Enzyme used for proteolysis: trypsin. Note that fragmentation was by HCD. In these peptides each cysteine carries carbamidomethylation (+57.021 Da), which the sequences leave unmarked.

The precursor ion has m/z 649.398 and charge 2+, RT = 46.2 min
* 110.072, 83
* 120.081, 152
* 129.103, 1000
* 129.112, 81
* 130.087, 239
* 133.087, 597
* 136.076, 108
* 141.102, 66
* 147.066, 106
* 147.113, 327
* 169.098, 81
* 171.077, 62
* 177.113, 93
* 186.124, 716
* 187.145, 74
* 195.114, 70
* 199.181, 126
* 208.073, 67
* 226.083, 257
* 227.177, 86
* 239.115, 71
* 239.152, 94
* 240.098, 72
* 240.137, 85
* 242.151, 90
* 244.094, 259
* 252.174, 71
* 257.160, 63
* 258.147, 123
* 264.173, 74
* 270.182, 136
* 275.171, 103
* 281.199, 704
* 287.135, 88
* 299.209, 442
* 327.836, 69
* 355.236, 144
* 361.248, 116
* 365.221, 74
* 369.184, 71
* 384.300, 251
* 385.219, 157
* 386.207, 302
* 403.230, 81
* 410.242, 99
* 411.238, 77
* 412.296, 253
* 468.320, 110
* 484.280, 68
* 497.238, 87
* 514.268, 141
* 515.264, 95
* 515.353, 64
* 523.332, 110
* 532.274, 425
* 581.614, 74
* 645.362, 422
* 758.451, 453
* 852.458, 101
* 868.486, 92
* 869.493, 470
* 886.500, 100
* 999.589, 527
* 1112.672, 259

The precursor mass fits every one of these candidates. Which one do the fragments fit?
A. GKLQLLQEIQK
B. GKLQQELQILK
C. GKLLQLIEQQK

(C)

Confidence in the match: secure
Ions assigned:
y1-H2O	129.103
b2	186.124
b3-H2O	281.199
y8	999.589
y6	758.451
b3	299.209
y4	532.274
y5	645.362
y1	147.113
y3-NH3	386.207
y9	1112.672
b4	412.296
a4	384.300
y1-NH3	130.087
y3-H2O	385.219
int(LLQ)	355.236
y4-H2O	514.268
int(LL-CO)	199.181
y2-NH3	258.147
int(LLQL)	468.320
b5-NH3	523.332
y2	275.171
y7	886.500
y7-H2O	868.486
int(LQ)	242.151
int(LL)	227.177
y3	403.230
b2-NH3	169.098
int(QLIE)	484.280
y2-H2O	257.160